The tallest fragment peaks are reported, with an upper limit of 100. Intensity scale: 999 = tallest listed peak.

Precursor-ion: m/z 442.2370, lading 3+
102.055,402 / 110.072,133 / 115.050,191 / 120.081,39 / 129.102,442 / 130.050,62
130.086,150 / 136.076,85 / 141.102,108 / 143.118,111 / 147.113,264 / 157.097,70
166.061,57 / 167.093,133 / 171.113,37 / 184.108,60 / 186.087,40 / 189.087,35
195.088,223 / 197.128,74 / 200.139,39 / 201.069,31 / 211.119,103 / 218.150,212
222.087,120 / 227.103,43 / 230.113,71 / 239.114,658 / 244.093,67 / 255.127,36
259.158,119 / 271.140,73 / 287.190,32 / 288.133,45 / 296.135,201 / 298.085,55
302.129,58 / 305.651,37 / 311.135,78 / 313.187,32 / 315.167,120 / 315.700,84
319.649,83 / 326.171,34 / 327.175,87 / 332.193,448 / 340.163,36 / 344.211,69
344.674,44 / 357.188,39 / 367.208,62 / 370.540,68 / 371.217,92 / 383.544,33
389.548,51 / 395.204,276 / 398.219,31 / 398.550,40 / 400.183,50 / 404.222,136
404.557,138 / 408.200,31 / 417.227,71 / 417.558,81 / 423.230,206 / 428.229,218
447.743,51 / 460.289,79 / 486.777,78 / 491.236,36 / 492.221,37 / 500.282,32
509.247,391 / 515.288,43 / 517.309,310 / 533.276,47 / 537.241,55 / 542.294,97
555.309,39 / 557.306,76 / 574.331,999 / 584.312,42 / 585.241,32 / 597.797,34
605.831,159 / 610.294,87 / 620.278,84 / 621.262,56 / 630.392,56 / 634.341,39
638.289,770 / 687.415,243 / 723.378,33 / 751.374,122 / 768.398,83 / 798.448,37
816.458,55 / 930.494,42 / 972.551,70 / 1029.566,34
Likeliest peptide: THGVNELK(gg)NAK [99%]
Mods: a diglycine remnant of ubiquitin on K8 | Elemental formula: C55H93N19O19 | Error: -0.3 ppm | Share of listed intensity explained: 64% | Cleavages seen: 9 of 10 | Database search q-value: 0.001 | Protein's organism: Caenorhabditis elegans | Precursor neutral mass: 1323.689 Da | Order not fixed by the main ion series: T1-H2
Assigned peaks: 147.11 y1, 218.15 y2, 332.19 y3, 574.33 y4, 687.42 y5, 344.21 y5++, 816.46 y6, 930.49 y7, 1029.57 y8, 515.29 y8++, 239.11 b2, 296.14 b3, 395.20 b4, 509.25 b5, 255.13 b5++, 638.29 b6, 319.65 b6++, 751.37 b7, 129.10 y1-H2O, 130.09 y1-NH3, 200.14 y2-H2O, 315.17 y3-NH3, 557.31 y4-NH3, 798.45 y6-H2O, 491.24 b5-H2O, 492.22 b5-NH3, 620.28 b6-H2O, 621.26 b6-NH3, 311.14 b6-NH3++, 211.12 a2, 367.21 a4, 610.29 a6, 723.38 a7, 157.10 GV internal, 167.09 HG-CO internal, 186.09 NA internal, 195.09 HG internal, 244.09 NE internal, 271.14 GVN internal, 357.19 K(gg)N internal, 400.18 GVNE internal, 408.20 HGVN internal, 102.06 imm(E), 110.07 imm(H)

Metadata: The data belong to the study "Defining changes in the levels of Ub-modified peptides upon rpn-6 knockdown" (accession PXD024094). Sample from Caenorhabditis elegans. Sample details: material: whole worms; genotype: wild type; time: day 5 of adulthood; extract: diGly (K-ε-GG) peptide enrichment; treatment: vector RNAi (control). Digestion: trypsin. Tandem mass spectra were obtained on Q Exactive HF by means of HCD fragmentation.